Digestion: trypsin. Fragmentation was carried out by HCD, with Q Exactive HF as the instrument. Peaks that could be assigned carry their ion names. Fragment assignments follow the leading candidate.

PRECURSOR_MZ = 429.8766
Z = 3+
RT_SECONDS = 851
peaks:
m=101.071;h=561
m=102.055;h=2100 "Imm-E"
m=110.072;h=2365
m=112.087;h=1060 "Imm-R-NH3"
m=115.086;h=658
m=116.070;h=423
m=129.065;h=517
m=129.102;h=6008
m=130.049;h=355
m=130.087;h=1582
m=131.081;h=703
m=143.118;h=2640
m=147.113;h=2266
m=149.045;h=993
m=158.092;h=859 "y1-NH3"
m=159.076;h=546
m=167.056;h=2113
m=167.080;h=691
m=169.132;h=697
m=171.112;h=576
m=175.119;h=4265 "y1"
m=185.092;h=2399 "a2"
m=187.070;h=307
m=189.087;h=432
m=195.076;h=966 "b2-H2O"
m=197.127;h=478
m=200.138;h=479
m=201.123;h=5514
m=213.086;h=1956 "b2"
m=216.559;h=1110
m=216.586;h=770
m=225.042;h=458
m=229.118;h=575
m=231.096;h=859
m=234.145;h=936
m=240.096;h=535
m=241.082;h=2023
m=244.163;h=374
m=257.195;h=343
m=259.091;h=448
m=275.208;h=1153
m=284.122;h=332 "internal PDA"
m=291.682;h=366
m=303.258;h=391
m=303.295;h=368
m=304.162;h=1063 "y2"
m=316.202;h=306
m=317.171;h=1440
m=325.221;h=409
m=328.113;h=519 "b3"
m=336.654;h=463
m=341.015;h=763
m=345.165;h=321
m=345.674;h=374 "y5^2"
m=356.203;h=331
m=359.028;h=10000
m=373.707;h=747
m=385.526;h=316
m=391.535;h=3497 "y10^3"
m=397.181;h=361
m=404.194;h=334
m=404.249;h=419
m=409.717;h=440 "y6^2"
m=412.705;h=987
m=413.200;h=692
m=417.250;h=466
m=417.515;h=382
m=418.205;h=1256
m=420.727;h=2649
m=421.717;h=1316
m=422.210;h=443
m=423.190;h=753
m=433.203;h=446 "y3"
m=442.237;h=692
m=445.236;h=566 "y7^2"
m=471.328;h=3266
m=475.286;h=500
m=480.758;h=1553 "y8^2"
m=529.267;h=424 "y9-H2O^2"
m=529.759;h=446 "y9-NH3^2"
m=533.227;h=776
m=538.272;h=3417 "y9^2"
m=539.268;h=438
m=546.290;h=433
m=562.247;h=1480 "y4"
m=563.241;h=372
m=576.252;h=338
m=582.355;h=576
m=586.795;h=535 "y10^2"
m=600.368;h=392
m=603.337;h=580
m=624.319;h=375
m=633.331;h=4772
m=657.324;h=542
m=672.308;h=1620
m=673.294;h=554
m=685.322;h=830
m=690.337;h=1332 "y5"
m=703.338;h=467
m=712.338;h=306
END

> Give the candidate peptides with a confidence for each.
DPDAAKKEEER [0.99]
Likely also present: GIRDNER (2+), giving b2 at 171.112, y3 at 418.205, b4 at 442.237, y4 at 533.227, b6 at 685.322